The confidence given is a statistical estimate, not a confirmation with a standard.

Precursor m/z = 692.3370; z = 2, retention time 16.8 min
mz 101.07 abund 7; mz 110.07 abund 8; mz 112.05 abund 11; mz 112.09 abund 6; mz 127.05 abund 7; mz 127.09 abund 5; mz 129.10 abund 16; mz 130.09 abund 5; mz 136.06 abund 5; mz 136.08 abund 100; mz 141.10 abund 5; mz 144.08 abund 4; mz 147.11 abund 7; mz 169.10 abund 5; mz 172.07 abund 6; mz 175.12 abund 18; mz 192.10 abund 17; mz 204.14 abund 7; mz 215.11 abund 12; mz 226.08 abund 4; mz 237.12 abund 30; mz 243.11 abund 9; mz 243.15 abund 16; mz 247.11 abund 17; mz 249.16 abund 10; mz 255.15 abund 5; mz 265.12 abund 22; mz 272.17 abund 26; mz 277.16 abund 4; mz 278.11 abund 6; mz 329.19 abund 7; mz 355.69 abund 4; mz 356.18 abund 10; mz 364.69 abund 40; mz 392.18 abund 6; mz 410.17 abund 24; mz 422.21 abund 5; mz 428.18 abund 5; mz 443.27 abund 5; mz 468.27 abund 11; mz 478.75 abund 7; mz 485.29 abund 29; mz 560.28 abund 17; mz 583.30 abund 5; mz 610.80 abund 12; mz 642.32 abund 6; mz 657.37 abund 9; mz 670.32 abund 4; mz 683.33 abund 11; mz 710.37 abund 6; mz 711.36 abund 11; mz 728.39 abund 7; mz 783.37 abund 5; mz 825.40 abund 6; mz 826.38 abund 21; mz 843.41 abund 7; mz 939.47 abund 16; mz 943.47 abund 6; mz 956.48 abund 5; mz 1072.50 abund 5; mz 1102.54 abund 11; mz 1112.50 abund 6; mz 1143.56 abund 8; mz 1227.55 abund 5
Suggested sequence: YTYLDQDGRPR
Confidence in the match: 99%
Chemical formula: C60H90N18O20 | Monoisotopic mass: 1382.6579 Da | Precursor error: +1.1 ppm | Matched intensity: 71% | Observed mass: 1382.659 Da | Specificity: one end was not made by the enzyme
Peaks accounted for: y1+ (175.12), y2+ (272.17), y4+ (485.29), y6+ (728.39), y6++ (364.69), y7+ (843.41), y7++ (422.21), y8+ (956.48), y8++ (478.75), y9++ (560.28), y10++ (610.80), b2+ (265.12), b3+ (428.18), b9+ (1112.50), y2-NH3+ (255.15), y4-NH3+ (468.27), y5-NH3+ (583.30), y6-H2O+ (710.37), y6-NH3+ (711.36), y6-H2O++ (355.69), y6-NH3++ (356.18), y7-H2O+ (825.40), y7-NH3+ (826.38), y8-NH3+ (939.47), y9-NH3+ (1102.54), b2-H2O+ (247.11), b3-H2O+ (410.17), a2+ (237.12), precursor-H2O++ (683.33), int(YL-CO) (249.16), int(YL) (277.16), int(YLD) (392.18), immonium Q (101.07), immonium R-NH3 (112.09), immonium Y (136.08)

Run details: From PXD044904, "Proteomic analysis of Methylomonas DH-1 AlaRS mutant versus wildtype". Sample origin: Methylomonas sp. Experimental condition: strain: DH-1; material: cells; medium: nitrate mineral salts medium with 20% methane. Digest: trypsin. MS/MS on Q Exactive Plus, fragmentation by HCD.